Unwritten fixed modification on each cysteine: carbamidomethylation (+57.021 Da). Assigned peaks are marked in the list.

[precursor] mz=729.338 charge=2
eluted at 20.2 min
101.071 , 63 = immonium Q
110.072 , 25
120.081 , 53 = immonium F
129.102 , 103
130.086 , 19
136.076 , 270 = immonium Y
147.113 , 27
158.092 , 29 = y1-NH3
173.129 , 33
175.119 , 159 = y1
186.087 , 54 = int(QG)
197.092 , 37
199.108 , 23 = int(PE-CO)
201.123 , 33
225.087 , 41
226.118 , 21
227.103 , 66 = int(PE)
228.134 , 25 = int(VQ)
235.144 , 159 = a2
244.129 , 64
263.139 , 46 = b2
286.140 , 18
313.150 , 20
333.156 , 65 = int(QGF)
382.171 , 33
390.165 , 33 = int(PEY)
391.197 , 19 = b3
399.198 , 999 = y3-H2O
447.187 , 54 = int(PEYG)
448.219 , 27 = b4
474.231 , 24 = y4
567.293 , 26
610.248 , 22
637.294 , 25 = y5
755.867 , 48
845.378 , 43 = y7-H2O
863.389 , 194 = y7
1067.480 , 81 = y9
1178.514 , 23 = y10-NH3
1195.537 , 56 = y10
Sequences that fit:
* YVQGFPEYGP(+15.99)ER, probability 70%
* other, probability 30%
Neutral mass: 1456.661 Da

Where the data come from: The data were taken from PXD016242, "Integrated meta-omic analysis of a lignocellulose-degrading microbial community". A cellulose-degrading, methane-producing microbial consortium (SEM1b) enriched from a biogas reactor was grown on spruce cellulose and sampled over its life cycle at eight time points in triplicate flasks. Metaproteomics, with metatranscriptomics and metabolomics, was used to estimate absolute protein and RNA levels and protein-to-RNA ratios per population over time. Sample details: organism: SEM1b microbial consortium (Ruminiclostridium thermocellum, Coprothermobacter proteolyticus, Methanothermobacter thermautotrophicus and others); material: cells from culture; medium: spruce cellulose medium; time: 13 h. The proteins underwent trypsin digestion. Note that the data were acquired on Q Exactive with HCD fragmentation.